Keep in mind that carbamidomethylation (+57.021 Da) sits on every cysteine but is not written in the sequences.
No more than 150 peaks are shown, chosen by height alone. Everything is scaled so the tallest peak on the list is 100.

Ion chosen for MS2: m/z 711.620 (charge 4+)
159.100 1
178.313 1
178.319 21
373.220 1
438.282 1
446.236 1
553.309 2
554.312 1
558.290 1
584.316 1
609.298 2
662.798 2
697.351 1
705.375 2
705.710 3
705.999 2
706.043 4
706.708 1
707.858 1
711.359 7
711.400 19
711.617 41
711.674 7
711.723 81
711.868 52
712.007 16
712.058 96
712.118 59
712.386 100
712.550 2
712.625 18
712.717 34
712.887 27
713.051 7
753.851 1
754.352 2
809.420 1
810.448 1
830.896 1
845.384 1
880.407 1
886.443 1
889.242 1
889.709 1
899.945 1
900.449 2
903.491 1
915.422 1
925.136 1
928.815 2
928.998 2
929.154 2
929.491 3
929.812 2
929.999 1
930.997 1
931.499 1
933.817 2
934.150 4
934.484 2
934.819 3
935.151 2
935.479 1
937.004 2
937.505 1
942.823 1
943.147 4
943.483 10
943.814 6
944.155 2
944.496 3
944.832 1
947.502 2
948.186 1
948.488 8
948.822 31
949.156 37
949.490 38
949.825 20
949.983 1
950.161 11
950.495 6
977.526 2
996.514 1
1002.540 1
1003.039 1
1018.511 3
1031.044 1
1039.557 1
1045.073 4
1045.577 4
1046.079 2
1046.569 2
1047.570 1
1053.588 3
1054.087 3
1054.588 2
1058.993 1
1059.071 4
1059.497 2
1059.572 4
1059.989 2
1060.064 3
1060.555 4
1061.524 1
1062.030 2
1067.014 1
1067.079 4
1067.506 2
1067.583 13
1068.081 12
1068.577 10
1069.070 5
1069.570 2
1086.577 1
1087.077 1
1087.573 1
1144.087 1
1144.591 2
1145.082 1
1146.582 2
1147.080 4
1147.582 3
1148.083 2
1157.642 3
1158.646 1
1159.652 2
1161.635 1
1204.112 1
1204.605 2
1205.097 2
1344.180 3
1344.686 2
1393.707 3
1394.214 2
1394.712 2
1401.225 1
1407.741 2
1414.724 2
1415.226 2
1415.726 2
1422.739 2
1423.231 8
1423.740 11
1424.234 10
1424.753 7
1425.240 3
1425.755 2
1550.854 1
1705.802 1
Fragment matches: 159.100 (z1), 558.290 (z4), 899.945 (z15^2), 1061.524 (z18^2), 1146.582 (z20^2), 886.443 (z23^3), 438.282 (c4), 553.309 (c5), 810.448 (c8), 1159.652 (c11), 1086.577 (c20^2), 1144.087 (c21^2), 1158.646 (c11-H), 711.617 (precursor^4), 948.488 (precursor^3), 554.312 (c5 13C), 711.868 (precursor^4 13C), 712.118 (precursor^4 13C2), 900.449 (z15^2 13C), 1062.030 (z18^2 13C), 1087.077 (c20^2 13C), 1087.573 (c20^2 13C2), 1144.591 (c21^2 13C), 1145.082 (c21^2 13C2), 1147.080 (z20^2 13C), 1147.582 (z20^2 13C2), 1148.083 (z20^2 13C3)
Likeliest peptide: GIHIDGISHVINFTLPEVPDDYVHR
How sure: good, 90%
Other candidates: -
Modified residues: none
Formula: C129H195N35O38
Share of listed intensity explained: 19%
Bonds covered: 10 of 24
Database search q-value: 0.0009
Neutral mass: 2842.451 Da
Stretches of unproven order: G1-I2, H3-I4, G6-I7, H9-V10, N12-D20, Y22-H24

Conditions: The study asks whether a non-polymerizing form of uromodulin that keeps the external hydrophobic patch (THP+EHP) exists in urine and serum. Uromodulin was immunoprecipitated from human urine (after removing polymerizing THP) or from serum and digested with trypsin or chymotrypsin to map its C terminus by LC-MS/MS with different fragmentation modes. Digested with trypsin. Fragmented using EThcD.